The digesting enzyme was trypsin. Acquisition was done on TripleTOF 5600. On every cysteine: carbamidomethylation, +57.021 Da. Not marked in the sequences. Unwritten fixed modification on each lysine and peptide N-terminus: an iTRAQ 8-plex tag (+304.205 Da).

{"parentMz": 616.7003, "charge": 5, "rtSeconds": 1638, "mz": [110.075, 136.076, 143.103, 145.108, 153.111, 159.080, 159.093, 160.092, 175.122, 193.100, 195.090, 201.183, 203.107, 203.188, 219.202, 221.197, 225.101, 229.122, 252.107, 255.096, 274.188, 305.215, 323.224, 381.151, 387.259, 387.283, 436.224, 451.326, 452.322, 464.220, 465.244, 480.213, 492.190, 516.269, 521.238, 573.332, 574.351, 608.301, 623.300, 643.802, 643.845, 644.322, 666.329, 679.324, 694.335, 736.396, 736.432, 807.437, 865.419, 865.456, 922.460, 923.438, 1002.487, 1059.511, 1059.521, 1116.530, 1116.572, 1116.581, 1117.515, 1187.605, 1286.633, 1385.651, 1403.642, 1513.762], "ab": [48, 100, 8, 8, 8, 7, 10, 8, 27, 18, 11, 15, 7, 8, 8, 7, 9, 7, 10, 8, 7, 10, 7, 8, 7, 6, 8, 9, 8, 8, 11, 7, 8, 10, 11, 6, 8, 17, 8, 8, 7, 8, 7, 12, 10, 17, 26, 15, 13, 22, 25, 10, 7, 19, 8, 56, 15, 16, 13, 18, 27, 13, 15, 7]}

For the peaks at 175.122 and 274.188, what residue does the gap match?
Taking the difference yields 99.066, in agreement with valine (V), residue mass 99.068.

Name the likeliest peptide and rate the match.
CGTALDHGVAAVGYGTEGGHEYWIVR [0.98]

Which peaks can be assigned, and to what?
136.076	immonium Y
1116.530	b8
1286.633	b10
175.122	y1
922.460	b6
865.456	y6
608.301	b9++
1403.642	b24++
1116.572	y9
807.437	b5
1385.651	y12-H2O
465.244	b1
252.107	internal GGH
305.215	intact tag
159.093	immonium W
381.151	internal EGGH
1059.521	b7
623.300	b3
274.188	y2
1002.487	y19-NH3++
1513.762	b13

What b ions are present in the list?
b1, b3, b5, b6, b7, b8, b9, b10, b13 and b24.

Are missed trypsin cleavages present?
Zero.

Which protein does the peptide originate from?
Cysteine proteinase (Ahy_A06g030910, A0A445CXS3), residues 293 to 318.